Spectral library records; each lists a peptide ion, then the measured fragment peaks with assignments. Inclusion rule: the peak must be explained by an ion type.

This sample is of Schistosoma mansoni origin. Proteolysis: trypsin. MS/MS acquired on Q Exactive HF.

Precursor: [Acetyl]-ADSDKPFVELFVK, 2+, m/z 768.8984
-----
{114.055, 9} "b(1)"
{120.081, 69} "imm(F)"
{129.102, 100} "y(1)-H2O"
{130.086, 22} "y(1)-NH3"
{147.112, 40} "y(1)"
{229.082, 19} "b(2)"
{246.180, 20} "y(2)"
{288.117, 4} "a(3)"
{298.103, 8} "b(3)-H2O"
{316.113, 6} "b(3)"
{344.197, 8} "int(PFV)"
{393.250, 15} "y(3)"
{473.239, 16} "int(PFVE)"
{506.333, 16} "y(4)"
{586.321, 20} "int(PFVEL)"
{733.392, 20} "int(PFVELF)"
{978.567, 67} "y(8)"
{1031.469, 31} "b(9)"
-----
Posterior probability: 99%